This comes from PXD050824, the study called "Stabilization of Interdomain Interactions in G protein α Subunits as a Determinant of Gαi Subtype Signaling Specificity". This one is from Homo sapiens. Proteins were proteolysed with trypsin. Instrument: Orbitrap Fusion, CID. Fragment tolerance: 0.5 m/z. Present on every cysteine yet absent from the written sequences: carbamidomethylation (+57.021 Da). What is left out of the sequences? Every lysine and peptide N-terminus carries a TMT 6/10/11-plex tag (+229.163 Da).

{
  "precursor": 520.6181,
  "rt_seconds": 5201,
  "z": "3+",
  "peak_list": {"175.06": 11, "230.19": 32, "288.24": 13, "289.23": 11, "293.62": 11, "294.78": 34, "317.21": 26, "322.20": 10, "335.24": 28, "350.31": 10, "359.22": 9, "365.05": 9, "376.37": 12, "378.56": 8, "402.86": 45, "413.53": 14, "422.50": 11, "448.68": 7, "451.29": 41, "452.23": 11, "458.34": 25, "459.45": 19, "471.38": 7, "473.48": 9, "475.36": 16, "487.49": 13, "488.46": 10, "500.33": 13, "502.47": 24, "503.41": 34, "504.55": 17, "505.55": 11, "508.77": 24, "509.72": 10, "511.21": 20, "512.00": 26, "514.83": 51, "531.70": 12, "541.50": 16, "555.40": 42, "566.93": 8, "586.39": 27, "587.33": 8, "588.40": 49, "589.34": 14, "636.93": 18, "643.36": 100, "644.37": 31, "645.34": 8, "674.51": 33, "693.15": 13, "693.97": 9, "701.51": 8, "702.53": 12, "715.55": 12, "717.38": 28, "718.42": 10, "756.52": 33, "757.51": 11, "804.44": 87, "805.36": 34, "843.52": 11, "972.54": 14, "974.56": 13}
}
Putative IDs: {"EVQGISEHYLR": "near certain, 99%"}
Calculated mass: 1558.8306 Da; Intensity explained: 58%; Cleavages seen: 9 of 10; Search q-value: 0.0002; Protein's organism: Homo sapiens; Observed mass: 1558.832 Da
Fragment ions: 643.36 is b4 | 804.44 is y6 | 514.83 is prec-H2O 3+ | 588.40 is y4 | 402.86 is y6 2+ | 555.40 is b8 2+ | 451.29 is y3 | 294.78 is y4 2+ | 805.36 is y6 M+1 | 756.52 is b5 | 644.37 is b4 M+1 | 717.38 is y5 | 586.39 is b3 | 458.34 is b2 | 636.93 is b9 2+ | 972.54 is b7 | 589.34 is y4 M+1 | 288.24 is y2 | 974.56 is y8 | 422.50 is b6 2+ | 452.23 is y3 M+1 | 175.06 is y1 | 757.51 is b5 M+1 | 843.52 is b6 | 718.42 is y5 M+1 | 359.22 is b1 or y5 2+ | 587.33 is b3 M+1